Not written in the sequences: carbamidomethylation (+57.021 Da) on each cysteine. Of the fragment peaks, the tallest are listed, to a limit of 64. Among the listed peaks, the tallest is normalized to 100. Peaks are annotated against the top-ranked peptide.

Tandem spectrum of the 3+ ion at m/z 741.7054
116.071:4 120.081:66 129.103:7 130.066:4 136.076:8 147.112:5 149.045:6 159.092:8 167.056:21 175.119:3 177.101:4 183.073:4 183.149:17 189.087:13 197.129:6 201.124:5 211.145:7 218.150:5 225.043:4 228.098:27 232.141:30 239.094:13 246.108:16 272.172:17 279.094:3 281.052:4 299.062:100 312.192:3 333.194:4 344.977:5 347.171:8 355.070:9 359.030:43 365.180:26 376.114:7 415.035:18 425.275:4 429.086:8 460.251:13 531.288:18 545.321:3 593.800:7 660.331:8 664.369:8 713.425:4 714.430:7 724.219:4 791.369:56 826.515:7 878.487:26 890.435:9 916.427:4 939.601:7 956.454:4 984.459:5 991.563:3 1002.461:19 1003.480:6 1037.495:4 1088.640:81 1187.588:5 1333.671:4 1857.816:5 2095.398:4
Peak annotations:
  120.08 Imm-F
  175.12 y1
  232.14 y2
  347.17 y3
  460.25 y4
  531.29 y5
  593.80 b12^2
  660.33 y6
  791.37 y7
  890.44 y8
  984.46 b10-H2O
  1002.46 b10
  1037.50 y9
  1333.67 b13
Potential peptides:
  ASGVKVEEDSLAFVMEAIDGR, 99%
PTMs: none
Formula: C95H155N25O34S
Theoretical neutral mass: 2222.0889 Da
Precursor error: +2.5 ppm
Backbone bonds with an ion: 10 of 20
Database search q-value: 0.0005
Taxon: Trypanosoma brucei
Precursor neutral mass: 2222.094 Da
Stretches of unproven order: A1-S10, L11-A12

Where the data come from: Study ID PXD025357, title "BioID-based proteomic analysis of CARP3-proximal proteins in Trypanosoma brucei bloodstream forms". Sample organism: Trypanosoma brucei. Conditions of this sample: material: cells; time: bloodstream form. The digestion used trypsin. The data come from Q Exactive. Fragment m/z values are singly charged equivalents where a charge could be assigned, and as recorded otherwise.